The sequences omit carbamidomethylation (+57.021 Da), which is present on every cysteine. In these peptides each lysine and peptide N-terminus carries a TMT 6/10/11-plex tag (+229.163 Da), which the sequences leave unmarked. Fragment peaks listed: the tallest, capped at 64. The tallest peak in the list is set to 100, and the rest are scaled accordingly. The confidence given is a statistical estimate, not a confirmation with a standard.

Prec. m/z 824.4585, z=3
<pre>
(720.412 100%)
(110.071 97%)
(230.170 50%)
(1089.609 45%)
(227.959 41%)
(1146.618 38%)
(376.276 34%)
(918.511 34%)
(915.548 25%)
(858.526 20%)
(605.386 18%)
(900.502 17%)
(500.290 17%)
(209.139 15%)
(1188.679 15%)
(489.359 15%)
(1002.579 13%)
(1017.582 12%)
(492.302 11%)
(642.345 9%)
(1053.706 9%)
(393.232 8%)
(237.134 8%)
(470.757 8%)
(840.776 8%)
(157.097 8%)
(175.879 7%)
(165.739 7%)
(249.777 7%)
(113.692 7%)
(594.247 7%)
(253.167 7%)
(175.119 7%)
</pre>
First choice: YVLDPTVEHVSSGPSGQIK
Probability correct: 99%
Formula: C105[13C]8H181N25[15N]2O34
Cleavages seen: 14 of 18
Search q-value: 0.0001
Residues whose order the peaks leave open: P5-T6, P14-Q17
Peaks accounted for: 376.276 is y1 | 489.359 is y2 | 858.526 is y6 | 915.548 is y7 | 1002.579 is y8 | 1089.609 is y9 | 1188.679 is y10 | 393.232 is b1 | 492.302 is b2 | 605.386 is b3 | 720.412 is b4 | 918.511 is b6 | 1017.582 is b7 | 1146.618 is b8 | 642.345 is b9(2+) | 900.502 is b6-18 | 209.139 is internal-HV-28 | 237.134 is internal-HV | 110.071 is Imm-H | 230.170 is whole tag

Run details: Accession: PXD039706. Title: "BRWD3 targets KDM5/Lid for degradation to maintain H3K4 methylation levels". Sample source (organism): Drosophila melanogaster. Experimental condition: material: embryos; time: 18-24 h after egg laying; extract: anti-HA immunoprecipitation; mixed conditions: BRWD3-HA IP and Oregon-R control IP, 3 replicates each. Protease used: trypsin. Acquisition details: instrument Orbitrap Fusion, fragmentation HCD.